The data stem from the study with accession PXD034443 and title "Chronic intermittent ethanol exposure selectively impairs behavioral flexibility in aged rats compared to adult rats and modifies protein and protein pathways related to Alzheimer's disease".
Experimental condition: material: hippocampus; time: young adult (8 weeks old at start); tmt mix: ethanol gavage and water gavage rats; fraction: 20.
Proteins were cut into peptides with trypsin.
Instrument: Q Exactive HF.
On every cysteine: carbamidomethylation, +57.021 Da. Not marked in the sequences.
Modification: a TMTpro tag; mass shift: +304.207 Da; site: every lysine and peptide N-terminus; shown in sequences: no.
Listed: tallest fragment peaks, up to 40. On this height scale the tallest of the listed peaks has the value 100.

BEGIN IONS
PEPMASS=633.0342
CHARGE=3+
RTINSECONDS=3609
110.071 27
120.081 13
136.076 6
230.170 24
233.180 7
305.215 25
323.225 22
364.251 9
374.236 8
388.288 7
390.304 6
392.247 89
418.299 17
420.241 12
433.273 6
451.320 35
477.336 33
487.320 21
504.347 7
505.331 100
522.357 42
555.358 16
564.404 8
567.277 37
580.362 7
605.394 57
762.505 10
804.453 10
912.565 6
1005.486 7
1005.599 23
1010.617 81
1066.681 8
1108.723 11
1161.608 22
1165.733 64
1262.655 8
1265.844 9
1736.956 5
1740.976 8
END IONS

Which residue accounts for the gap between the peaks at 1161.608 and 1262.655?
Measured gap 101.047 versus residue mass 101.048: a match to threonine (T).

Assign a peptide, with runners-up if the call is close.
1) IRDDLEDTLAK (prob. 0.99)

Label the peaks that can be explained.
ion	m/z
y2-NH3	505.331
y2	522.357
y1	451.320
intact tag	305.215
b7	1161.608
b1	418.299
b4	804.453
b8	1262.655
y2-H2O	504.347
a1	390.304

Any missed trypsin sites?
After R2; 1 in total.

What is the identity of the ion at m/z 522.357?
m/z 522.357 corresponds to y2, i.e. the last 2 residues (AK), charge 1+.